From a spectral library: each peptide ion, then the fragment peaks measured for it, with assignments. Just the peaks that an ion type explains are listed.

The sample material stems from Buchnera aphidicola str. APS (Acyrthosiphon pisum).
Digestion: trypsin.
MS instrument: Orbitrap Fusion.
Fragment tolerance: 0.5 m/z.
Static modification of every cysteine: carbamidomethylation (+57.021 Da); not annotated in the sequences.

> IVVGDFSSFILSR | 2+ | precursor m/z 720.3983
- m/z:120.10 | intensity:21 | id:immonium F
- m/z:175.11 | intensity:31 | id:y1
- m/z:185.20 | intensity:100 | id:a2
- m/z:213.23 | intensity:95 | id:b2
- m/z:244.17 | intensity:14 | id:y2-H2O
- m/z:262.20 | intensity:14 | id:y2
- m/z:375.18 | intensity:13 | id:y3
- m/z:488.36 | intensity:23 | id:y4
- m/z:614.56 | intensity:12 | id:y11++
- m/z:635.41 | intensity:14 | id:y5
- m/z:722.52 | intensity:24 | id:y6
- m/z:809.57 | intensity:26 | id:y7
- m/z:956.63 | intensity:51 | id:y8
- m/z:957.64 | intensity:23 | id:y8 isotope
- m/z:1071.68 | intensity:20 | id:y9
- m/z:1072.55 | intensity:14 | id:y9 isotope
- m/z:1128.62 | intensity:95 | id:y10
- m/z:1129.61 | intensity:76 | id:y10 isotope
- m/z:1227.72 | intensity:99 | id:y11
- m/z:1228.67 | intensity:46 | id:y11 isotope
- m/z:1326.72 | intensity:13 | id:y12
Estimated confidence: 99%

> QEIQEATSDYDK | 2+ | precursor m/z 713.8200
- m/z:230.19 | intensity:41 | id:a2
- m/z:240.14 | intensity:42 | id:b2-H2O
- m/z:258.12 | intensity:56 | id:b2
- m/z:262.23 | intensity:45 | id:y2
- m/z:371.22 | intensity:26 | id:b3
- m/z:425.15 | intensity:28 | id:y3
- m/z:540.16 | intensity:26 | id:y4
- m/z:704.86 | intensity:100 | id:p-H2O++
- m/z:728.41 | intensity:29 | id:y6
- m/z:799.40 | intensity:64 | id:y7
- m/z:928.51 | intensity:54 | id:y8
- m/z:1056.50 | intensity:49 | id:y9
- m/z:1169.78 | intensity:32 | id:y10
Estimated confidence: 99%

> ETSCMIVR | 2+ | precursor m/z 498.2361
- m/z:158.13 | intensity:20 | id:y1-NH3
- m/z:175.13 | intensity:65 | id:y1
- m/z:203.10 | intensity:21 | id:a2
- m/z:213.04 | intensity:23 | id:b2-H2O
- m/z:231.15 | intensity:14 | id:b2
- m/z:274.19 | intensity:57 | id:y2
- m/z:387.30 | intensity:65 | id:y3
- m/z:460.22 | intensity:17 | id:b4-H2O
- m/z:489.31 | intensity:15 | id:p-H2O++
- m/z:518.37 | intensity:100 | id:y4
- m/z:519.37 | intensity:11 | id:y4 isotope
- m/z:678.36 | intensity:57 | id:y5
- m/z:679.41 | intensity:12 | id:y5 isotope
- m/z:765.43 | intensity:86 | id:y6
- m/z:766.38 | intensity:18 | id:y6 isotope
Estimated confidence: 99%

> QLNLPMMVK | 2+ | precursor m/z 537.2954
- m/z:129.09 | intensity:56 | id:y1-H2O
- m/z:147.09 | intensity:53 | id:y1
- m/z:214.22 | intensity:35 | id:a2
- m/z:228.18 | intensity:21 | id:y2-H2O
- m/z:242.22 | intensity:17 | id:b2
- m/z:246.18 | intensity:28 | id:y2
- m/z:303.21 | intensity:48 | id:y5++
- m/z:338.22 | intensity:19 | id:b3-H2O
- m/z:339.21 | intensity:55 | id:b3-NH3
- m/z:356.26 | intensity:20 | id:b3
- m/z:359.24 | intensity:23 | id:y3-H2O
- m/z:360.17 | intensity:28 | id:y3-NH3 or y6++
- m/z:377.22 | intensity:25 | id:y3
- m/z:451.35 | intensity:19 | id:b4-H2O
- m/z:508.31 | intensity:36 | id:y4
- m/z:528.58 | intensity:55 | id:p-H2O++
- m/z:605.39 | intensity:100 | id:y5
- m/z:606.30 | intensity:17 | id:y5 isotope
- m/z:810.50 | intensity:20 | id:b7-H2O
- m/z:832.57 | intensity:31 | id:y7
Estimated confidence: 99%